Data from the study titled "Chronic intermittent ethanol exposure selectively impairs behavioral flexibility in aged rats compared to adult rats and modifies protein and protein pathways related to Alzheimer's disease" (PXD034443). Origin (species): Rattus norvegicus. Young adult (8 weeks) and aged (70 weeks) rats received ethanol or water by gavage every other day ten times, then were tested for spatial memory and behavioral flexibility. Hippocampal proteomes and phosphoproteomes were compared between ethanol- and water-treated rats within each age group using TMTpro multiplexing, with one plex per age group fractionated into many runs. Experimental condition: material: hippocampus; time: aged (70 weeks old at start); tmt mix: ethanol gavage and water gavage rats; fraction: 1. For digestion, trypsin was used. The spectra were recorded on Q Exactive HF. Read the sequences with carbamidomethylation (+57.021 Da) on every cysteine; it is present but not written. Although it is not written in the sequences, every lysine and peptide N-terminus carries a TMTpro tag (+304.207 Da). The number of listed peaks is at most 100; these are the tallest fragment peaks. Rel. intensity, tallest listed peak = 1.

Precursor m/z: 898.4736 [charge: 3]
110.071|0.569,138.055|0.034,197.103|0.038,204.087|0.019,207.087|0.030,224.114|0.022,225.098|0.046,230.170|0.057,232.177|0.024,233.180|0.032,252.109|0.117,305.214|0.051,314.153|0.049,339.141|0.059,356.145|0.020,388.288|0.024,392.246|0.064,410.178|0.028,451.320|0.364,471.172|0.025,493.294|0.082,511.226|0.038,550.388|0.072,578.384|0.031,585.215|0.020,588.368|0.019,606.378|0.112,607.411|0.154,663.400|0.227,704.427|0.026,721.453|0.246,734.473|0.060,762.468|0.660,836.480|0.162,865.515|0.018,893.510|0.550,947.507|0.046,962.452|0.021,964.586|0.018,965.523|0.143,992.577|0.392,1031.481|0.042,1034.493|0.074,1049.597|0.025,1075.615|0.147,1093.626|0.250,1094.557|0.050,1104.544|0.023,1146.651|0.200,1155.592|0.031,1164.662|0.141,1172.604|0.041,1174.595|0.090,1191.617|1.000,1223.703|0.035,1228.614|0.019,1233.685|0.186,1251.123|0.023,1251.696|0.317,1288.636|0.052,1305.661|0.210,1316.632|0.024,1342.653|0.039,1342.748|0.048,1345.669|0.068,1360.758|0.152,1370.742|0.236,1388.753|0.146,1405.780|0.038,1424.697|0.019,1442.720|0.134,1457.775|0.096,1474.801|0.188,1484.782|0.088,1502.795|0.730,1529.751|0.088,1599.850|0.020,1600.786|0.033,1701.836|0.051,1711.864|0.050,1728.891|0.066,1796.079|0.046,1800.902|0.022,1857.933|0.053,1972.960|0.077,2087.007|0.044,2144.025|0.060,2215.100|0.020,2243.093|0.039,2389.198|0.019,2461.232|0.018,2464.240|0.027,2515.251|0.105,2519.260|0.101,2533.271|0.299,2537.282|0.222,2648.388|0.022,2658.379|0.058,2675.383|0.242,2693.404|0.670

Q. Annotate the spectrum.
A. 110.071: imm. H, 197.103: internal SH-CO, 207.087: internal SH-H2O, 224.114: internal HN-CO, 225.098: internal SH, 252.109: internal HN, 305.214: whole tag, 339.141: internal SHN, 356.145: internal PEE, 392.246: b(1), 410.178: internal ASHN, 451.320: y(1), 471.172: internal PEED, 493.294: b(2), 550.388: y(2), 578.384: a(3), 585.215: internal PEEDN, 588.368: b(3)-H2O, 606.378: b(3), 607.411: y(3), 663.400: b(4), 704.427: y(4)-NH3, 721.453: y(4), 734.473: a(5), 762.468: b(5), 836.480: y(5), 865.515: a(6), 893.510: b(6), 947.507: y(6)-H2O, 964.586: a(7), 965.523: y(6), 992.577: b(7), 1075.615: b(8)-H2O, 1093.626: b(8), 1094.557: y(7), 1146.651: b(9)-H2O, 1164.662: b(9), 1174.595: y(8)-NH3, 1191.617: y(8), 1223.703: a(10), 1233.685: b(10)-H2O, 1251.696: b(10), 1288.636: y(9)-NH3, 1305.661: y(9), 1360.758: a(11), 1370.742: b(11)-H2O, 1388.753: b(11), 1424.697: y(10)-H2O, 1442.720: y(10), 1474.801: a(12), 1484.782: b(12)-H2O, 1502.795: b(12), 1529.751: y(11), 1599.850: b(13), 1600.786: y(12), 1701.836: y(13), 1711.864: b(14)-NH3, 1728.891: b(14), 1800.902: y(14), 1857.933: b(15), 1972.960: b(16), 2087.007: b(17), 2144.025: b(18), 2215.100: a(19), 2243.093: b(19), 2693.404: parent

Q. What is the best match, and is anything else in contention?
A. STIGVMVTASHNPEEDNGVK - 0.99

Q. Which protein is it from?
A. Phosphoacetylglucosamine mutase (Pgm3, A6I1U8), residues 55 to 74.